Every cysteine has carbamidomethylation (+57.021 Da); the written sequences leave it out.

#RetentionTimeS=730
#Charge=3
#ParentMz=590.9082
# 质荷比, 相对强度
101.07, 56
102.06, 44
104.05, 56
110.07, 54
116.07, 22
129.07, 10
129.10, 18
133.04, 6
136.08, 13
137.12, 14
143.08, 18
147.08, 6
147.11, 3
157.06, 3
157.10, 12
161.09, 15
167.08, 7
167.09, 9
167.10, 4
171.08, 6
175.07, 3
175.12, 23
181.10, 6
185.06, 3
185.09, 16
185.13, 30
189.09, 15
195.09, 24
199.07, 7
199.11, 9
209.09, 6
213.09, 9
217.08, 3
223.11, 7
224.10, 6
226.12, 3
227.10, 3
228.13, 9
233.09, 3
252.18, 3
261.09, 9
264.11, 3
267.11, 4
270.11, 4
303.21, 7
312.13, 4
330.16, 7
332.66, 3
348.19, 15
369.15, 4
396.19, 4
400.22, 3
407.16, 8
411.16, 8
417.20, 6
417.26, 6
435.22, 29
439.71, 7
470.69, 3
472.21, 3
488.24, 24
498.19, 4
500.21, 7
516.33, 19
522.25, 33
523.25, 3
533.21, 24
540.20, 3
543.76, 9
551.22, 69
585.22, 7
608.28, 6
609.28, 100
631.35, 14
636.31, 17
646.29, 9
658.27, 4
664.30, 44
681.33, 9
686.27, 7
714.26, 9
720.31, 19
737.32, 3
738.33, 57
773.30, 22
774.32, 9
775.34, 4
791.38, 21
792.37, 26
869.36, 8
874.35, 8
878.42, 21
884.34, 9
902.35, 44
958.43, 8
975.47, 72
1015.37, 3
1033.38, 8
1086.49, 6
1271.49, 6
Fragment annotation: 102.06 -> imm E; 104.05 -> imm M; 110.07 -> imm H; 136.08 -> imm Y; 161.09 -> a2; 171.08 -> b2-H2O; 185.13 -> y1; 189.09 -> b2; 312.13 -> internal-SSH; 348.19 -> y2; 411.16 -> internal-HGTD; 435.22 -> y3; 472.21 -> a5; 500.21 -> b5; 522.25 -> y4; 585.22 -> prec-NH3 3+; 609.28 -> y5; 658.27 -> b7; 720.31 -> y6-H2O; 738.33 -> y6; 773.30 -> b8; 869.36 -> y7; 874.35 -> a9; 884.34 -> b9-H2O; 902.35 -> b9; 1015.37 -> b10-H2O; 1033.38 -> b10; 1271.49 -> y11
Potential peptides:
1. STSSHGTDEMESSSYR(+10), 99%
Modifications: a heavy SILAC label on R16
Calculated mass: 1769.7038 Da
Mass error: -0.6 ppm
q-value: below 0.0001
Taxon: Homo sapiens

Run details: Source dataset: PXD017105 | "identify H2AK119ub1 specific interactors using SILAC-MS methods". The sample was sourced from Homo sapiens. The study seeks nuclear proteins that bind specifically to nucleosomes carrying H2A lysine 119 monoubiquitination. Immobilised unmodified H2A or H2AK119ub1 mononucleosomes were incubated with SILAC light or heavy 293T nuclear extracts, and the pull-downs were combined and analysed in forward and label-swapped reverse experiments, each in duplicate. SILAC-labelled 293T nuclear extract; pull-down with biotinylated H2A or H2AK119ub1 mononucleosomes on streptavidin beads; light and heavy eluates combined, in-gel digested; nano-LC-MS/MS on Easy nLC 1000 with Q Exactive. Sample conditions: strain: HEK293T; material: nuclear extract pull-down; extract: mononucleosome pull-down, in-gel digest; bait: H2AK119ub1 mononucleosome and unmodified H2A mononucleosome mixed. Enzyme: trypsin. The peptide ions were fragmented by HCD; the mass spectrometer was Q Exactive.